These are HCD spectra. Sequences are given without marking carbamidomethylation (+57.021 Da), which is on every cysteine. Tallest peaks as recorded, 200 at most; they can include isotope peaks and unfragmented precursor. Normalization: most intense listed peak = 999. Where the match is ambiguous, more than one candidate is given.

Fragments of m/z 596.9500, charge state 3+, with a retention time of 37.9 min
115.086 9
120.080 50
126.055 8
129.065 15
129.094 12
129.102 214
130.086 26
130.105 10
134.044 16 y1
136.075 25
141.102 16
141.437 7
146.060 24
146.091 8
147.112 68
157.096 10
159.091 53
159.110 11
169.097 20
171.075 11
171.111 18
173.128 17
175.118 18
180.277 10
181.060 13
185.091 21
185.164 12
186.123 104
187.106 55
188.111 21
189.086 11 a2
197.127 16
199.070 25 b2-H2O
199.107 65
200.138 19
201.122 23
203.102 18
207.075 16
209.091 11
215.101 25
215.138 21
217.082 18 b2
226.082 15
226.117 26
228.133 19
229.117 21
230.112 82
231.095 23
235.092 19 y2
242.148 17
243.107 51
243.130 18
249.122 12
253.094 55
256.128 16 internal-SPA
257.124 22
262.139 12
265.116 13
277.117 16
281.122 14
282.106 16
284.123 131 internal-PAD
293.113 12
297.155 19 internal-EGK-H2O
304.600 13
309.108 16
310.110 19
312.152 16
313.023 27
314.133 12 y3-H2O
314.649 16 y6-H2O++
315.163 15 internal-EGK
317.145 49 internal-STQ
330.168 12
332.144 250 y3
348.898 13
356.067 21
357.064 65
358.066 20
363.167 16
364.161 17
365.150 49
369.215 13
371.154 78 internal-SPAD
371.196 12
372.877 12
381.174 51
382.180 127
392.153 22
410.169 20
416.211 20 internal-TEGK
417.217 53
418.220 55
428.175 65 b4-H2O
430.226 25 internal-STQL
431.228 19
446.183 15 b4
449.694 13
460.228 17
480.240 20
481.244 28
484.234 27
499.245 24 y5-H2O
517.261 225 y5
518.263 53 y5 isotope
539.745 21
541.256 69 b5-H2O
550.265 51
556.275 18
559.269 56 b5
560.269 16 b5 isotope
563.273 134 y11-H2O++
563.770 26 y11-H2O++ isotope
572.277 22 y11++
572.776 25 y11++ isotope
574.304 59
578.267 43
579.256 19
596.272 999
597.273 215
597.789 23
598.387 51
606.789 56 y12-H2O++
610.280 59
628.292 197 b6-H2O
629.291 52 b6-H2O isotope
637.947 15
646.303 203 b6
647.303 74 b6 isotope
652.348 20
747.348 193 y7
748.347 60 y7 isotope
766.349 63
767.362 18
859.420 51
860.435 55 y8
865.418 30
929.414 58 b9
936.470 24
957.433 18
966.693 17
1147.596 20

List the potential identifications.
{"ESTQLSPADLTEGKPTD": "probable, 90%"}

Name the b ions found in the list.
b2, b4, b5, b6 and b9.